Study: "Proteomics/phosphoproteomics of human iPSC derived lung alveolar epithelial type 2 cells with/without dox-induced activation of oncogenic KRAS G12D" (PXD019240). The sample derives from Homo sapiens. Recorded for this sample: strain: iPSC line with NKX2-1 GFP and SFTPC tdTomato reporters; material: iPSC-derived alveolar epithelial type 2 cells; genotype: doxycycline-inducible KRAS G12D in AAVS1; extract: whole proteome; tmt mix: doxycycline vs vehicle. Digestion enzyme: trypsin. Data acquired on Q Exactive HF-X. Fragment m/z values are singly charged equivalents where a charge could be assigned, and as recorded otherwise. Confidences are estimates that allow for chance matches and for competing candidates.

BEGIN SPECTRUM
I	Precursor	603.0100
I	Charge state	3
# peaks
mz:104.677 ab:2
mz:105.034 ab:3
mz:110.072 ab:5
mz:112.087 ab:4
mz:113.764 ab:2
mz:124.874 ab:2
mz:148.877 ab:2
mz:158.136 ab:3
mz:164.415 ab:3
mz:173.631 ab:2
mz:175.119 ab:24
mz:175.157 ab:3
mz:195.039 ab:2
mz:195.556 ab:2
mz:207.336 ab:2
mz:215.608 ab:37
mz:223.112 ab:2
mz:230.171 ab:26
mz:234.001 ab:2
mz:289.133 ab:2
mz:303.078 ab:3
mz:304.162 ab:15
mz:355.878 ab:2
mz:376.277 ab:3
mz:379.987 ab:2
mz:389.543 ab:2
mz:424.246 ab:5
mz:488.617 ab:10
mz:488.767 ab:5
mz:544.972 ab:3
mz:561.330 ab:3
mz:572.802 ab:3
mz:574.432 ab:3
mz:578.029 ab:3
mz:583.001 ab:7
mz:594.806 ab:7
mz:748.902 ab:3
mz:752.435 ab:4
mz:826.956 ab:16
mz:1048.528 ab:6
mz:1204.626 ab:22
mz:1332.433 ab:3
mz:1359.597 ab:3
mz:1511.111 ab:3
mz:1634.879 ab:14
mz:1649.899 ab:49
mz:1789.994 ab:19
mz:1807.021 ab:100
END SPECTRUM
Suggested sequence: [TMT6plex]-DK[TMT6plex]EEGK[TMT6plex]EER - 0.90
Theoretical neutral mass: 1806.0092 Da; Mass error: -0.6 ppm; Species: Homo sapiens; Observed mass: 1806.008 Da; Residues the ladder does not order: D1-E3, G5-E7
Fragment annotation: {"y1": 175.119, "y2": 304.162, "y5++": 424.246, "y6++": 488.767, "b7++": 752.435, "parent": 1807.021, "immonium R-NH3": 112.087, "tag ion": 230.171}